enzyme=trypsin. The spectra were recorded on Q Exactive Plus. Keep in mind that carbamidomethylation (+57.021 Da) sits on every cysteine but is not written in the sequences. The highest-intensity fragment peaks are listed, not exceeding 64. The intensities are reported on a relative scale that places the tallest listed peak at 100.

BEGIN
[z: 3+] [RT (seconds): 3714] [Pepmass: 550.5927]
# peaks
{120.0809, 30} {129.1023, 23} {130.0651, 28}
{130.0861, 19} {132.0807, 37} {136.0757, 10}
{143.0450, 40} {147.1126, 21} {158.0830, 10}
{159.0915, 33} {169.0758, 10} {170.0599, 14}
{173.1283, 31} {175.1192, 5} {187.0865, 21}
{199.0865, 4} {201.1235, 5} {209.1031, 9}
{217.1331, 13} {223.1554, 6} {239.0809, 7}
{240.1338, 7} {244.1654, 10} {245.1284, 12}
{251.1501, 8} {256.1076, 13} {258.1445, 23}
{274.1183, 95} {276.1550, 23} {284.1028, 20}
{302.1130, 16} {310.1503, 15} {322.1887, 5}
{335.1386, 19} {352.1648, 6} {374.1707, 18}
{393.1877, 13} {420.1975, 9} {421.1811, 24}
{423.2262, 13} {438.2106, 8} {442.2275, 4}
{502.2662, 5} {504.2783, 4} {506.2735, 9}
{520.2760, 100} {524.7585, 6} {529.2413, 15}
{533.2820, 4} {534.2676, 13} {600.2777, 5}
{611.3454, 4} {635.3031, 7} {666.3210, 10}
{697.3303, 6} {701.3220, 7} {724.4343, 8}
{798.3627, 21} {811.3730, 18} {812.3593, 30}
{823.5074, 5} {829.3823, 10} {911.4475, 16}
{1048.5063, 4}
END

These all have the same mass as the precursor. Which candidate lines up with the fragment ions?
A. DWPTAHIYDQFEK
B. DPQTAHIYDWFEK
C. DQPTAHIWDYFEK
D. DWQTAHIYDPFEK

Answer D: DWQTAHIYDPFEK. Ion types: b and y; matched: 6 for A, 3 for B, 4 for C and 10 for D.

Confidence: 0.99
Annotated peaks: 147.11: y1 | 276.16: y2 | 423.23: y3 | 520.28: y4 | 635.30: y5 | 798.36: y6 | 911.45: y7 | 1048.51: y8 | 524.76: y8^2 | 302.11: b2 | 129.10: y1-H2O | 130.09: y1-NH3 | 258.14: y2-H2O | 502.27: y4-H2O | 666.32: y11-NH3^2 | 284.10: b2-H2O | 274.12: a2 | 209.10: int(AH) | 217.13: int(PF-CO) | 223.16: int(HI-CO) | 245.13: int(PF) | 251.15: int(HI) | 310.15: int(TAH) | 322.19: int(AHI) | 374.17: int(PFE) | 438.21: int(QTAH) | 529.24: int(HIYD) | 120.08: F immonium | 136.08: Y immonium | 159.09: W immonium